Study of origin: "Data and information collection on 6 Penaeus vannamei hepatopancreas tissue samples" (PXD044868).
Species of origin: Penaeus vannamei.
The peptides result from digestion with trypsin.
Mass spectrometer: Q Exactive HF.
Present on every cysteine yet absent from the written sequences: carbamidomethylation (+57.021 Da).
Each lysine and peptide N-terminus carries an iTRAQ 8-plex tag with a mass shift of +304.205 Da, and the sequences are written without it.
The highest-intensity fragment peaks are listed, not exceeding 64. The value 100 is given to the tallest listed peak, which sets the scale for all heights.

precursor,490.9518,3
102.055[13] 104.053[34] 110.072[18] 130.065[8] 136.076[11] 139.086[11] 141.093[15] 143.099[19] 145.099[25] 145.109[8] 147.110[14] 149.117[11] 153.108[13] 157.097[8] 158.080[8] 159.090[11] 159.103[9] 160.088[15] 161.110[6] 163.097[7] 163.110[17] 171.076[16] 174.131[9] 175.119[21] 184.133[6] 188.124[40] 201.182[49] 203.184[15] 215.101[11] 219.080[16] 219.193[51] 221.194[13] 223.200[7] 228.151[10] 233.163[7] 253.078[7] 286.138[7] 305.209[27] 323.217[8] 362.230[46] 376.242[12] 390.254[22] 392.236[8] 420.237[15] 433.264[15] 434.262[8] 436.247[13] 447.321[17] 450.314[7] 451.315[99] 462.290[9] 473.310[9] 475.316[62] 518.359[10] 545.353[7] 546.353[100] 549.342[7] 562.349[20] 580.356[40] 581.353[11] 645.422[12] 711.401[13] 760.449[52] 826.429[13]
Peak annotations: y1 +K (451.32), y2 +E (580.36), y3 +M (711.40), y4 +D (826.43), b1 +G (362.23), b2 +L (475.32), b3 +A (546.35), b4 +V (645.42), b5 +D (760.45), y2-H2O (562.35), a2 (447.32), a3 (518.36), internal-VD (215.10), internal-AVD (286.14), E immonium (102.06), M immonium (104.05), whole tag (305.21)
Top candidate: GLAVDMEK - 99%
PTMs: only the fixed ones
Elemental formula: C50[13C]14H111N15[15N]2O19S
Calculated mass: 1469.8373 Da
Error: -2.5 ppm
Matched intensity: 47%
Backbone bonds with an ion: 7 of 7
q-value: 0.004
Measured neutral mass: 1469.834 Da